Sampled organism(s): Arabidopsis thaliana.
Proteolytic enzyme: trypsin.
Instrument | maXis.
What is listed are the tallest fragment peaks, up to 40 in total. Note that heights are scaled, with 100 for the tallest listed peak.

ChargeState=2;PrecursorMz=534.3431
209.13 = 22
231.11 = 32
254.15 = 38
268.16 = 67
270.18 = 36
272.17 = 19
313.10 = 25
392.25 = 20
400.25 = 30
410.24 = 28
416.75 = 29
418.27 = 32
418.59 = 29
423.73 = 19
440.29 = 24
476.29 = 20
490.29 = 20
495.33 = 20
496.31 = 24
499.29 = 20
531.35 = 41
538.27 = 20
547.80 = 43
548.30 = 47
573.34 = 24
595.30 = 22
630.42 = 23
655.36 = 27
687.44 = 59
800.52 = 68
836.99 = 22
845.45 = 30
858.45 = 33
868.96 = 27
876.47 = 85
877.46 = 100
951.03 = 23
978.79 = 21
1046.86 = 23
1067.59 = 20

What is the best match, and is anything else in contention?
PAVIGVLGTIK
Confidence: 98%

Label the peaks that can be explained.
268.16 -> b3, 270.18 -> int VIG, 392.25 -> y8-NH3++, 400.25 -> y4-H2O, 418.27 -> y4, 531.35 -> y5, 630.42 -> y6, 687.44 -> y7, 800.52 -> y8

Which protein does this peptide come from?
Probable methyltransferase PMT2 (At1g26850, B9DFI7), residues 254 to 264.

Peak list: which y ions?
y4, y5, y6, y7 and y8.